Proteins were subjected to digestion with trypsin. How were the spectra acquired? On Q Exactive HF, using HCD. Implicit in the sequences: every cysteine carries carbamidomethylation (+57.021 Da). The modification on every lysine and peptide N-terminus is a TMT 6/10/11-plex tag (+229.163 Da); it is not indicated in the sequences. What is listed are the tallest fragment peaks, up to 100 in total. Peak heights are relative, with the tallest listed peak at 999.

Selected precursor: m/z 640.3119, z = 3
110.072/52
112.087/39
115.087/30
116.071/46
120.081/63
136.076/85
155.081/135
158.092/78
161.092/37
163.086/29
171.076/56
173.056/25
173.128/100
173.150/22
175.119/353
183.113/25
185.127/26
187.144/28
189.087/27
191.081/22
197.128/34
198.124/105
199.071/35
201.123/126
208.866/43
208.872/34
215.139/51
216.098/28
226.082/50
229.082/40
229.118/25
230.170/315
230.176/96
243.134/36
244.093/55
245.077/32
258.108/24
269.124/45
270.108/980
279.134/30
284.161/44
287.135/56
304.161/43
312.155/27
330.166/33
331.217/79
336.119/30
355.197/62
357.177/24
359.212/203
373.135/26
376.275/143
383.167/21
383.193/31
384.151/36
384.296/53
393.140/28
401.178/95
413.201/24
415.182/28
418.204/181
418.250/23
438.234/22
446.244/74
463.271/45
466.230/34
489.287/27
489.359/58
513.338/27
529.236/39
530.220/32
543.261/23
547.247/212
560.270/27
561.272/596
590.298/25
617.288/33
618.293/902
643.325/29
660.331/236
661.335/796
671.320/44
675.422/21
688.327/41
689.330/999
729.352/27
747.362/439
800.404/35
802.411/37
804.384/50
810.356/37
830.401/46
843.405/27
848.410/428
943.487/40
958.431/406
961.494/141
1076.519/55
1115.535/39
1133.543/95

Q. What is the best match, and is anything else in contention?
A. ESDGAPGDLTSLENER (near certain)

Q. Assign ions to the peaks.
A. y1 (175.12), y2 (304.16), y3 (418.20), y4 (547.25), y5 (660.33), y6 (747.36), y7 (848.41), y8 (961.49), y9 (1076.52), y10 (1133.54), b1 (359.21), b2 (446.24), b3 (561.27), b4 (618.29), b5 (689.33), b7 (843.41), b8 (958.43), y1-NH3 (158.09), y2-NH3 (287.14), y3-NH3 (401.18), y4-H2O (529.24), y4-NH3 (530.22), y6-H2O (729.35), y7-H2O (830.40), y8-H2O (943.49), y10-H2O (1115.54), b3-H2O (543.26), b5-H2O (671.32), a1 (331.22), a2 (418.25), a4 (590.30), a5 (661.34), internal-PG (155.08), internal-TS-CO (161.09), internal-TS-H2O (171.08), internal-DG (173.06), internal-SL-CO (173.13), internal-SL-H2O (183.11), internal-LT-CO (187.14), internal-TS (189.09), internal-LT-H2O (197.13), internal-SL (201.12), internal-LT (215.14), internal-EN-CO (216.10), internal-EN-H2O (226.08), internal-DL (229.12), internal-LE (243.13), internal-EN (244.09), internal-PGD (270.11), internal-DLT-H2O (312.16), internal-DLT (330.17), internal-LEN (357.18), internal-ENE (373.14), internal-PGDL (383.19), imm(R-NH3) (112.09), intact tag (230.17)

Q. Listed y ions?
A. y1, y2, y3, y4, y5, y6, y7, y8, y9 and y10.

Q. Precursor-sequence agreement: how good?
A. From the calculated m/z, 640.3112, an error of +1.0 ppm follows.

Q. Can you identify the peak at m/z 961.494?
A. m/z 961.494: y8, the last 8 residues (LTSLENER), charge 1+.

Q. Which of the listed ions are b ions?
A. b1, b2, b3, b4, b5, b7 and b8.